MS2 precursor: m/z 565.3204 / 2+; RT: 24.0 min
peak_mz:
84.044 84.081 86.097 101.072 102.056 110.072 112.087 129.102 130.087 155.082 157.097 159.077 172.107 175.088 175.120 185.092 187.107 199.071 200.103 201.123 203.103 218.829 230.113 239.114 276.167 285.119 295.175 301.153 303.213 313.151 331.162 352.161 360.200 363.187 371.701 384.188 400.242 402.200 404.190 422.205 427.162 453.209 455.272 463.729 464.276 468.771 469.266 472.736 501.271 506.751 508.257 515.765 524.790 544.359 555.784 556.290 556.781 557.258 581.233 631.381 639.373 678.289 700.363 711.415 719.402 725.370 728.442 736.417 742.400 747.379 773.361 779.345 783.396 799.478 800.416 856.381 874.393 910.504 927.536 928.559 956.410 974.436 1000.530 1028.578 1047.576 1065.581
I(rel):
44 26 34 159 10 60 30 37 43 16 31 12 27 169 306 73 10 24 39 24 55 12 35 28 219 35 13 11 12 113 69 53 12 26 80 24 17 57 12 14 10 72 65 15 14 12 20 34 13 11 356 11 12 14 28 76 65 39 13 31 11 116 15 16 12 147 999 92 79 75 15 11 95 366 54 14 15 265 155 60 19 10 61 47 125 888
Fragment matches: [(175.120, "y1+"), (303.213, "y2+"), (544.359, "y4+"), (631.381, "y5+"), (728.442, "y6+"), (799.478, "y7+"), (400.242, "y7++"), (927.536, "y8+"), (464.276, "y8++"), (1028.578, "y9+"), (203.103, "b2+"), (331.162, "b3+"), (402.200, "b4+"), (711.415, "y6-NH3+"), (910.504, "y8-NH3+"), (455.272, "y8-H2O++"), (185.092, "b2-H2O+"), (313.151, "b3-H2O+"), (384.188, "b4-H2O+"), (469.266, "b9-H2O++"), (172.107, "int(QA-CO)"), (200.103, "int(QA)"), (201.123, "int(SL)"), (230.113, "int(TQ)"), (301.153, "int(TQA)"), (84.044, "Q-NH3 immonium"), (84.081, "K-NH3 immonium"), (86.097, "L/I immonium"), (101.072, "Q immonium"), (112.087, "R-NH3 immonium")]
Likeliest peptide: TTQAPSLQKR [confident]
Molecular formula: C47H84N16O16; Calculated mass: 1128.6251 Da; Precursor mass error: +1.0 ppm; Intensity explained: 47%; Bonds covered: 8 of 9; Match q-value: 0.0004; From protein: Sorting nexin-13 (SNX13, Q9Y5W8); Stretches of unproven order: L7-Q8

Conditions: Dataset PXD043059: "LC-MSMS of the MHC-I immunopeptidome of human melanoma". The specimen is from Homo sapiens. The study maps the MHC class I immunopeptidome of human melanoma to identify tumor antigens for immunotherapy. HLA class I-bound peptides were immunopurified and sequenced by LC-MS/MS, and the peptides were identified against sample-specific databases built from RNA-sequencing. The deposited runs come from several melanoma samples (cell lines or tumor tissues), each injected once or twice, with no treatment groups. Sample details: extract: MHC class I immunoprecipitated peptides. No protease was used to prepare these peptides. The data come from orbitrap.